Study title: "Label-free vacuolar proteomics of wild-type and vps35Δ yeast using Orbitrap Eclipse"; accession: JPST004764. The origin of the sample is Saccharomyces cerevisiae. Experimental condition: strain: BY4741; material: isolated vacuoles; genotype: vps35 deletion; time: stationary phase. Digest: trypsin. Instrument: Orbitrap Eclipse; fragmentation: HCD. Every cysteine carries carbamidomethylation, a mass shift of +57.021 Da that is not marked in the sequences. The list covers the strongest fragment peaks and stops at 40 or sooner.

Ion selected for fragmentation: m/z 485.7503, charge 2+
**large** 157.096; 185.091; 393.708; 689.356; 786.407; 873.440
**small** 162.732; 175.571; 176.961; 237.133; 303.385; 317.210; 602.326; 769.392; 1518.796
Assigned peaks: {"y5": 602.326, "y6 +S": 689.356, "y7 +P": 786.407, "y7^2+": 393.708, "y8 +S": 873.440, "b2 +PS": 185.091, "a2": 157.096}
Peptide candidates: {"PSPSNNNLK": "firm, 99%"}
Modifications: none | Formula: C40H67N13O15 | Error: -2.0 ppm | Matched intensity: 82% | Cleavages seen: 4 of 8 | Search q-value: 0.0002 | Measured neutral mass: 969.486 Da